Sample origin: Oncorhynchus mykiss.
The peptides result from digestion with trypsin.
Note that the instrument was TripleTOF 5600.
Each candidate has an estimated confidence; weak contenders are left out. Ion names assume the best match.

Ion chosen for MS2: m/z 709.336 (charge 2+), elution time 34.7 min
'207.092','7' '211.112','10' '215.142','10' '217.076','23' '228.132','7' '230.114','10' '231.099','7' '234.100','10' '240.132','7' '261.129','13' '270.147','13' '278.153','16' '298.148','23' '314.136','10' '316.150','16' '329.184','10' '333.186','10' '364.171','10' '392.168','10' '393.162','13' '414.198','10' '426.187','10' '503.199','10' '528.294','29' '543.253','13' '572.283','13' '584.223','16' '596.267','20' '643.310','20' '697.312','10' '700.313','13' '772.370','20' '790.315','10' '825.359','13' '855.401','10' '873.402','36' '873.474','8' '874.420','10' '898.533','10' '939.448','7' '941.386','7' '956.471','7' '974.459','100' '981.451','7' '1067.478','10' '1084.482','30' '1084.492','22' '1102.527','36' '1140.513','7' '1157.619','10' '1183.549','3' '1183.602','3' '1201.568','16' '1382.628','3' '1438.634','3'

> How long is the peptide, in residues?
Peptide length = 12 residues.

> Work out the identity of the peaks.
mz,ion
228.132,int. VQ
230.114,int. QT
231.099,int. TE
261.129,y2-NH3
278.153,y2
316.150,b3
329.184,int. TVQ
528.294,y4
543.253,y9-NH3++
643.310,y11-NH3++
772.370,y6
855.401,y7-H2O
873.402,y7
974.459,y8
1084.492,y9-H2O
1102.527,y9
1140.513,b10
1201.568,y10

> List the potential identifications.
DTVQTTEDHIMK
ID confidence: confident

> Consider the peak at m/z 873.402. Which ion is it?
Peak at m/z 873.402, assigned y7: the last 7 residues (TEDHIMK), charge 1+.